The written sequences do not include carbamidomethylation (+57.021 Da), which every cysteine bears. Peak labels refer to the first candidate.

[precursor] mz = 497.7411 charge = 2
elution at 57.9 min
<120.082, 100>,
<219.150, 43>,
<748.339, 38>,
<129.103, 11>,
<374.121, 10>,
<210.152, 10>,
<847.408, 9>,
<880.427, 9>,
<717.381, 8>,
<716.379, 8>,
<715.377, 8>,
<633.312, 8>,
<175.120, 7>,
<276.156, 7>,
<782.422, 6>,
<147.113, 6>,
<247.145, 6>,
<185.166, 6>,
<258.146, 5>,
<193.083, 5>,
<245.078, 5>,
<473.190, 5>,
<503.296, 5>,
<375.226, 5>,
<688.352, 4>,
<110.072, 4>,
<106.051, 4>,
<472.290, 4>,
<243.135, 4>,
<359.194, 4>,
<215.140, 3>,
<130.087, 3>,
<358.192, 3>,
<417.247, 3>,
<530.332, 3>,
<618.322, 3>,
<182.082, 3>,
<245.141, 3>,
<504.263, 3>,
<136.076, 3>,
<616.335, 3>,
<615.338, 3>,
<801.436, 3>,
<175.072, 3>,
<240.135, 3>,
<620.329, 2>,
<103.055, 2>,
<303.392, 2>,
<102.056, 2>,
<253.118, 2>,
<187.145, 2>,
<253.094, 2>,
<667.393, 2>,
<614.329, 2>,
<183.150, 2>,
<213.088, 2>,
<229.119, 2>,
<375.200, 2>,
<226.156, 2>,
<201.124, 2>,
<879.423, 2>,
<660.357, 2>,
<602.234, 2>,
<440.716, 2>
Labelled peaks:
mz,ion
147.113,y1
276.156,y2
375.226,y3
504.263,y4
633.312,y5
748.339,y6
847.408,y7
247.145,b2
129.103,y1-H2O
130.087,y1-NH3
258.146,y2-H2O
219.150,a2
201.124,internal-EV-CO
229.119,internal-EV
245.078,internal-DE
374.121,internal-DEE
473.190,internal-VDEE
102.056,E immonium
120.082,F immonium
Interpretation: FVDEEVEK
Match probability: 99%
Modified residues: none | Calculated monoisotopic mass: 993.4655 Da | Error: +2.2 ppm | Intensity explained: 62% | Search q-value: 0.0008 | Organism: Drosophila melanogaster | Peptide ends: one end was not made by the enzyme | Residues whose order the peaks leave open: none

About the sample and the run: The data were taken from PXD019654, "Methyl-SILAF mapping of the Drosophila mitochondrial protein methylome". Species sampled: Drosophila melanogaster. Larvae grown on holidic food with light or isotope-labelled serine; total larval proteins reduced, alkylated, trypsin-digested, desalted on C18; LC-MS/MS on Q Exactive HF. Proteins were proteolysed with trypsin. The peptide ions were fragmented by HCD.